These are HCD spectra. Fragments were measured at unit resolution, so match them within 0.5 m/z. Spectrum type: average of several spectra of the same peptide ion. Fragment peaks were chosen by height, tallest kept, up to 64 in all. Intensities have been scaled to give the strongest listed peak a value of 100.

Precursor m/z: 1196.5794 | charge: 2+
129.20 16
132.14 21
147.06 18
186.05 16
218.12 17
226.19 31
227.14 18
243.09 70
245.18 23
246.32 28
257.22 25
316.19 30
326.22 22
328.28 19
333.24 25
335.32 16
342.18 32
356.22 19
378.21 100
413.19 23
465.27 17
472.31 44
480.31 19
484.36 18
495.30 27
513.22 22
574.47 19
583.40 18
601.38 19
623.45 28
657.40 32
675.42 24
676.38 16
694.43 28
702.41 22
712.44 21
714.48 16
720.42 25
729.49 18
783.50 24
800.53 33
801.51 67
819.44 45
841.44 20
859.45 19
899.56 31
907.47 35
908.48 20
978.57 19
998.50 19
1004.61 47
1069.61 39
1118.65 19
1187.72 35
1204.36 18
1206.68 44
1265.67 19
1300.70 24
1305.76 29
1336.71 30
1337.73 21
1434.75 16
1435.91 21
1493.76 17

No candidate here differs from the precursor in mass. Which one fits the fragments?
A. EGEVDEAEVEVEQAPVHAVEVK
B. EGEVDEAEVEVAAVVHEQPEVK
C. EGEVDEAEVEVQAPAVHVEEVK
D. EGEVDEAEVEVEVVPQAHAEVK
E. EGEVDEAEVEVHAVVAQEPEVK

E, peptide EGEVDEAEVEVHAVVAQEPEVK. Ion types: b and y; matched: 7 for A, 9 for B, 7 for C, 9 for D and 15 for E.

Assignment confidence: confident
Assigned peaks:
mz,ion
1206.68,y11
472.31,y4
1069.61,y10
1187.72,prec-18^2
800.53,y7
899.56,y8
316.19,b3
1305.76,y12
246.32,y2
783.50,y7-17
513.22,b5-17
702.41,a7
712.44,y6-17 or b7-18
841.44,b8-18
859.45,b8
601.38,y5
998.50,y9
729.49,y6
147.06,y1
583.40,y5-18
1493.76,b14
129.20,y1-18
1434.75,y13